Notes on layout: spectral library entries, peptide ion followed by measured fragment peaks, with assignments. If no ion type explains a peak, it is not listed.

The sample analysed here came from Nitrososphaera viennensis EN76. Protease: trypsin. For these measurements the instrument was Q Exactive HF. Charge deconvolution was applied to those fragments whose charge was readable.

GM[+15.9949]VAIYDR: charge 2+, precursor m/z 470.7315
72.081 102 imm. V
86.097 130 imm. L/I
112.087 20 imm. R-NH3
136.076 45 imm. Y
141.066 178 b2-CH4SO
143.118 22 internal VA-CO
158.092 14 y1-NH3
171.113 42 internal VA
175.119 373 y1
185.129 18 internal AI
205.064 870 b2
240.134 44 b3-CH4SO
273.119 40 y2-NH3
276.137 59 a3
284.198 16 internal VAI
290.146 46 y2
304.132 210 b3
311.171 46 b4-CH4SO
347.173 25 a4
375.169 56 b4
424.255 23 b5-CH4SO
436.182 110 y3-NH3
453.209 283 y3
549.263 11 y4-NH3
566.293 424 y4
620.304 27 y5-NH3
637.330 999 y5
736.398 812 y6
Probability: 99%